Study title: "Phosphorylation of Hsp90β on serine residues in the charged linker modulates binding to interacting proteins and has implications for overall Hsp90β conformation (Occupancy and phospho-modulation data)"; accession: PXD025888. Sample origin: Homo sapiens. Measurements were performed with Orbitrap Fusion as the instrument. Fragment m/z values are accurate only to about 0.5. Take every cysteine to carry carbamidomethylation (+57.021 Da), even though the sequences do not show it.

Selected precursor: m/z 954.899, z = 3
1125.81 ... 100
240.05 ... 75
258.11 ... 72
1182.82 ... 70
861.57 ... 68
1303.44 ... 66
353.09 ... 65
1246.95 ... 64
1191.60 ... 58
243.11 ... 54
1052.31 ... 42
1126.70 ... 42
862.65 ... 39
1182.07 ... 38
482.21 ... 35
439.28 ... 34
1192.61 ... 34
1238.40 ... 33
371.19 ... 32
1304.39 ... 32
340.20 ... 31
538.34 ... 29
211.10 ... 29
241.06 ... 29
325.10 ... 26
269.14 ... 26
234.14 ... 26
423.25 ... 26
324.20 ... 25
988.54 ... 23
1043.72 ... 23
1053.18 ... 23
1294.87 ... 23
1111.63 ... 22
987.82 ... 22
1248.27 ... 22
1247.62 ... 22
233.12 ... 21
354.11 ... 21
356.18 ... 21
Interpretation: EQLELFQNIR[Label:13C(6)15N(4)]PLFINK[Label:13C(6)15N(2)]PLIVVANK[Label:13C(6)15N(2)] - 99%
Chemical formula: C115[13C]18H218N26[15N]8O34 | Calculated mass: 2861.6741 Da | Share of listed intensity explained: 52% | Backbone bonds with an ion: 12 of 23 | Source protein: GTP-binding protein 4 (GTPBP4, Q9BZE4) | Residues: 267-290 | Species: Homo sapiens | Residues the ladder does not order: E1-Q2, N8-I14, N15-K16, P17-I19, N23-K24
Fragment ions: b2-H2O = 240.05, b2 = 258.11, y2 = 269.14, y3 = 340.20, b3 = 371.19, y4 = 439.28, b4-H2O = 482.21, y5 = 538.34, y8 = 861.57, y8 isotope = 862.65, y17²⁺ = 988.54, y18²⁺ = 1052.31, y10 = 1111.63, y19²⁺ = 1125.81, y20²⁺ = 1182.07, y21²⁺ = 1246.95, y22²⁺ = 1303.44